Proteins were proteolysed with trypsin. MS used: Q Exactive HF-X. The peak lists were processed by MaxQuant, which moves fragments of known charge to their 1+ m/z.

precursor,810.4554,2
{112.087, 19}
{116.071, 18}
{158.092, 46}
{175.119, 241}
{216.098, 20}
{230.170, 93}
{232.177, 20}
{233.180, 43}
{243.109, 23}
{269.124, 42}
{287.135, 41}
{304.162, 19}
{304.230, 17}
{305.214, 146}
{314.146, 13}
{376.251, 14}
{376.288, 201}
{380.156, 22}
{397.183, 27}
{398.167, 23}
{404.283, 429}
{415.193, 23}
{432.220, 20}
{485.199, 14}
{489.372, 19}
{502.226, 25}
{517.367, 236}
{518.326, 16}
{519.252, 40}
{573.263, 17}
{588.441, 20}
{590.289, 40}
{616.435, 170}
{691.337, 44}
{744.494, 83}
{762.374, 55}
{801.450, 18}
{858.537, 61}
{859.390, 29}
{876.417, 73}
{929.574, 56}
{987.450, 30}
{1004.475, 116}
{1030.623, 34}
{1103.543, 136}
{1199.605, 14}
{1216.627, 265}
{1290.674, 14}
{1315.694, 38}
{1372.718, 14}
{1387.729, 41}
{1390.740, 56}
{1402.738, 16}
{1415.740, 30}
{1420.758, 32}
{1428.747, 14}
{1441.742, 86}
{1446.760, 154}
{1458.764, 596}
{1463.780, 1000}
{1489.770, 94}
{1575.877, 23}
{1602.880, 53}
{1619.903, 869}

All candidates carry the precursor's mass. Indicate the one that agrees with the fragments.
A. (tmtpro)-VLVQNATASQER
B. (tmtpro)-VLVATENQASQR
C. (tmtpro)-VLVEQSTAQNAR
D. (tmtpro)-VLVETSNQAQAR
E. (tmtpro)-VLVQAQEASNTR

Choice A, (tmtpro)-VLVQNATASQER.

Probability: 0.99
Ions assigned:
ion	m/z
p+	1619.903
b1+	404.283
y11+	1216.627
y1+	175.119
b2+	517.367
a1+	376.288
b3+	616.435
whole tag	305.214
y10+	1103.543
y9+	1004.475
b4+	744.494
y8+	876.417
b5+	858.537
b6+	929.574
y7+	762.374
y1-NH3+	158.092
y6+	691.337
y2-NH3+	287.135
y4+	519.252
y5+	590.289
b7+	1030.623
y9-NH3+	987.450
y8-NH3+	859.390
y4-NH3+	502.226
y3-NH3+	415.193
internal QN	243.109
internal SQ	216.098
a3+	588.441
y3+	432.220
imm(R-NH3)	112.087
a2+	489.372
y2+	304.162
p-H2O++	801.450
y5-NH3+	573.263
y11-NH3+	1199.605
internal QNA	314.146